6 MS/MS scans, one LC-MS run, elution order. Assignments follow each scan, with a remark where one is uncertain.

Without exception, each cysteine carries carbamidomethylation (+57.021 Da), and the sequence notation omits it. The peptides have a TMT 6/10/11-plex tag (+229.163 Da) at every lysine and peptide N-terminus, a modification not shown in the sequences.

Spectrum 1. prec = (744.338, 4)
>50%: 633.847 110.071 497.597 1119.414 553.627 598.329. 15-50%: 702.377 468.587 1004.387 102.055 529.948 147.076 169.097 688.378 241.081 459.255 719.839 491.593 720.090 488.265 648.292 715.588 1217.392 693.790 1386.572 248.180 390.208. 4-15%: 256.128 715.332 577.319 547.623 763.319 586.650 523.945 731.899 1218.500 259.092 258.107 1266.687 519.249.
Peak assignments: y(4) = 390.208, y(5) +E = 519.249, y(6) +E = 648.292, y(7) +D = 763.319, y(11) = 1217.392, b(6)^2 = 598.329, b(7) +A = 1266.687, b(7)^2 = 633.847, b(8)^2 +H = 702.377, b(8)^3 = 468.587, b(9)^3 +S = 497.597, b(10)^3 +P = 529.948, b(11)^3 +A = 553.627, b(12)^3 +V = 586.650, y(10)-98 = 1004.387, y(11)-98 = 1119.414, y(14)-98 = 1386.572, y(14)-98^2 = 693.790, precursor-98^4 = 719.839, internal-PA = 169.097, internal-EE-18 = 241.081, internal-SPA = 256.128, internal-EE = 259.092, E immonium = 102.055, H immonium = 110.071, precursor-98^4 iso1 = 720.090
Peptide: KTAFCEAHSPAVN[Deamidated]GS[Phospho]DDEETGGR
Confidence: good, 90%
Other contenders: nothing close
Matched intensity: 77% | Species: Danio rerio | Neutral mass: 2973.323 Da

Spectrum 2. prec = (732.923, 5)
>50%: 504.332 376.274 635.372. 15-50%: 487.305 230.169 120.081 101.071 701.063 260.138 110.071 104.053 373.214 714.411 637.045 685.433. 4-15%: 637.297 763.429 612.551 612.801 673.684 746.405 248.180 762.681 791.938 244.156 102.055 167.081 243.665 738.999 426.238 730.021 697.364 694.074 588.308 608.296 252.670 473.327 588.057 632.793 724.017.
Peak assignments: y(1) +K = 376.274, y(2) +Q = 504.332, y(2)^2 = 252.670, y(3) +M = 635.372, y(4) +Q = 763.429, b(4) = 714.411, b(5)^2 +H = 426.238, b(10)^2 = 791.938, y(2)-17 = 487.305, y(2)-17^2 = 244.156, y(4)-17 = 746.405, Q immonium = 101.071, E immonium = 102.055, M immonium = 104.053, H immonium = 110.071, F immonium = 120.081, whole tag = 230.169
Peptide: YLAHHSATKDTS[Phospho]S[Phospho]GS[Phospho]AAAS[Phospho]FEQMQK
Confidence: speculative, 20%
Other contenders: YLAHHSATKDT[Phospho]S[Phospho]SGS[Phospho]AAAS[Phospho]FEQMQK [speculative, 10%]; YLAHHSATKDT[Phospho]SS[Phospho]GS[Phospho]AAAS[Phospho]FEQMQK [speculative, 10%]; YLAHHSATKDT[Phospho]S[Phospho]S[Phospho]GSAAAS[Phospho]FEQMQK [speculative, 10%]; another sequence or form [tentative, 50%]
Neutral mass: 3659.579 Da

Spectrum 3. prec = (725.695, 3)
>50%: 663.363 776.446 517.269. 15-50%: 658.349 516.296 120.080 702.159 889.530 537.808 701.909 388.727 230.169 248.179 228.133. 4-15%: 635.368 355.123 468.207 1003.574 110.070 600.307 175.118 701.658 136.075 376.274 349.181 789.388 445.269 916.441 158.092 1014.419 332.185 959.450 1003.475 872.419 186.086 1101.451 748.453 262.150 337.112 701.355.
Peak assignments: y(1) +R = 175.118, y(2) +S = 262.150, y(3) +S = 349.181, y(5) +PA = 517.269, y(10) = 1014.419, y(11) +S = 1101.451, b(3) +TAN = 516.296, b(4) +F = 663.363, b(5) +L = 776.446, b(6) +L = 889.530, b(7) +N = 1003.574, y(1)-17 = 158.092, y(6)-98 = 600.307, y(7)-98 = 701.355, y(10)-98 = 916.441, y(11)-98 = 1003.475, a(4) = 635.368, a(5) = 748.453, internal-AN = 186.086, internal-LN = 228.133, F immonium = 120.080, whole tag = 230.169
Peptide: TANFLLNASGGTTT[Phospho]PASSR
Confidence: firm, 98%
Other contenders: nothing close
Matched intensity: 66% | Species: Danio rerio | Neutral mass: 2174.063 Da | Termini: one end was not made by the enzyme

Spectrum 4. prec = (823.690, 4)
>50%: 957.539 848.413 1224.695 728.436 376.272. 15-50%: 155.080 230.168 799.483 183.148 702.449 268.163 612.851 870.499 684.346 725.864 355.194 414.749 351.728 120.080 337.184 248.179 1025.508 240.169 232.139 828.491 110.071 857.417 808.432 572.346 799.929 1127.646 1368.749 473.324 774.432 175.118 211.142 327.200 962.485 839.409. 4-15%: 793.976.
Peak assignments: y(1) +R = 175.118, y(2) +G = 232.139, y(5) +NLL = 572.346, y(7) +GV = 728.436, y(10) +SAA = 957.539, y(12) +GI = 1127.646, y(13) +P = 1224.695, y(13)^2 = 612.851, y(15) +GS = 1368.749, b(2) +KN[Deamidated] = 702.449, b(2)^2 = 351.728, b(9)^2 = 684.346, b(13)^2 = 857.417, b(15)^2 +PI = 962.485, b(4)-98 = 828.491, b(4)-98^2 = 414.749, b(10)-18^2 = 725.864, b(13)-98^2 = 808.432, b(13)-18^2 = 848.413, b(17)-18^2 = 1025.508, internal-PG = 155.080, internal-PI-28 = 183.148, internal-PI = 211.142, internal-PIG = 268.163, internal-VNL = 327.200, internal-GSPI = 355.194, whole tag = 230.168
Peptide: KN[Deamidated]GS[Phospho]PTSGVTTGSPIGSPGISAAGVNLLGR
Confidence: good, 90%
Other contenders: nothing close
Matched intensity: 74% | Species: Danio rerio | Neutral mass: 3290.731 Da

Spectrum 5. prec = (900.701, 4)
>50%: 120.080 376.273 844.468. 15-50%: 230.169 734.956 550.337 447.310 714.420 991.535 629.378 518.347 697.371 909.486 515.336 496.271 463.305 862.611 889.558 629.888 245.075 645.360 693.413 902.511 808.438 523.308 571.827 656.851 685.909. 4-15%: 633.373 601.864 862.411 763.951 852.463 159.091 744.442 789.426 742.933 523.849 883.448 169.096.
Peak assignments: y(1) +K = 376.273, y(2) +M[Oxidation] = 523.308, y(4) +GL = 693.413, y(5) +N[Deamidated] = 808.438, y(6) +T = 909.486, y(9)^2 +KFL = 763.951, b(3) +ATI = 515.336, b(4) +N = 629.378, b(6) +SQ = 844.468, b(7) +F = 991.535, y(5)-64 = 744.442, internal-DE = 245.075, F immonium = 120.080, whole tag = 230.169
Peptide: ATINSQFLDEDDAES[Phospho]QKFLTN[Deamidated]GLM[Oxidation]K
Confidence: good, 90%
Other contenders: nothing close
Matched intensity: 48% | Species: Danio rerio | Neutral mass: 3598.775 Da

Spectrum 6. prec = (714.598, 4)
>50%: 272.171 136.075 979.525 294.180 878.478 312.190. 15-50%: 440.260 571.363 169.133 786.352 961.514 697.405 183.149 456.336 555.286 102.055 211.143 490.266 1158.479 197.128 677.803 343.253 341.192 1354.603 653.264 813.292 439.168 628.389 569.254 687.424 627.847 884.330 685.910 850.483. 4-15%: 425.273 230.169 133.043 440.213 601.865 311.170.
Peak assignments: y(2) +PR = 272.171, y(3) +S[Phospho] = 439.168, y(5) +DV = 653.264, y(6) +C = 813.292, y(7) +A = 884.330, b(1) +L = 343.253, b(2) +I = 456.336, b(3) +N[Deamidated] = 571.363, b(4) +G = 628.389, b(6) +SY = 878.478, b(7) +T = 979.525, y(3)-98 = 341.192, y(4)-98 = 440.260, y(5)-98 = 555.286, y(7)-98 = 786.352, y(11)-98 = 1158.479, y(13)-98 = 1354.603, y(13)-98^2 = 677.803, b(5)-18 = 697.405, b(7)-18 = 961.514, a(6) = 850.483, internal-PV-28 = 169.133, internal-PL-28 = 183.149, internal-PV = 197.128, internal-PL = 211.143, internal-TPL-18 = 294.180, internal-PVGG = 311.170, internal-TPL = 312.190, internal-PLTL = 425.273, internal-PVGGE = 440.213, internal-PVGGEE = 569.254, E immonium = 102.055, C(cam) immonium = 133.043, Y immonium = 136.075, whole tag = 230.169
Peptide: LIN[Deamidated]GSYTPLTLPVGGEEACDVS[Phospho]PR
Confidence: good, 90%
Other contenders: nothing close
Matched intensity: 93% | Species: Danio rerio | Neutral mass: 2854.363 Da

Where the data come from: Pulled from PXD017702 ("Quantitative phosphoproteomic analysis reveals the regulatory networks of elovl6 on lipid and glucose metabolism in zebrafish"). Biological source: Danio rerio. The study asks how loss of the fatty acid elongase elovl6 rewires lipid and glucose metabolism in zebrafish liver. Livers of wild-type and elovl6 knockout fish (three fish pooled per sample, three samples per genotype) were analysed by transcriptomics, TMT proteomics and TMT phosphoproteomics. These runs are high-pH fractions of one TMT-labelled, phosphopeptide-enriched pool holding both genotypes. Sample details: material: liver; extract: IMAC phosphopeptide enrichment; tmt mix: wild type and elovl6 knockout livers. Protease: trypsin. The mass spectrometer used was Q Exactive Plus, with HCD as the fragmentation method.